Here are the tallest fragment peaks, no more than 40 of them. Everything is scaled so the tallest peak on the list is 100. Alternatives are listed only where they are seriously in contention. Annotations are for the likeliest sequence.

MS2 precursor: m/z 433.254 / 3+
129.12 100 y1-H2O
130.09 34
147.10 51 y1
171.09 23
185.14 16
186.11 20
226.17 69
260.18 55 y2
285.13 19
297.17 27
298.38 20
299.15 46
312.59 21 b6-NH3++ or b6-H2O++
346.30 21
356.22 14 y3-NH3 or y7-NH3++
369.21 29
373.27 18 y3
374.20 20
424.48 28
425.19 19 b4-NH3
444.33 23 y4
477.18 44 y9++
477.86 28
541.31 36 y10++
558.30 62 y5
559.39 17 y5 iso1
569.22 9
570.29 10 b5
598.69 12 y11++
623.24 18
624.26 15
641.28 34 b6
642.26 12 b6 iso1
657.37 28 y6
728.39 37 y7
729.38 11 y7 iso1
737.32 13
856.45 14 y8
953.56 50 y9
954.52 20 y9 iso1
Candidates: {"TDKPQAVNALLK": "confident, 99%"}
Modified residues: none | Molecular formula: C57H100N16O18 | Backbone bonds with an ion: 11 of 11 | Observed mass: 1296.740 Da | Stretches of unproven order: none

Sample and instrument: The digest was prepared with trypsin. Precursors were fragmented using HCD; instrument: Orbitrap Fusion. MS2 resolution: low (0.5 m/z tolerance).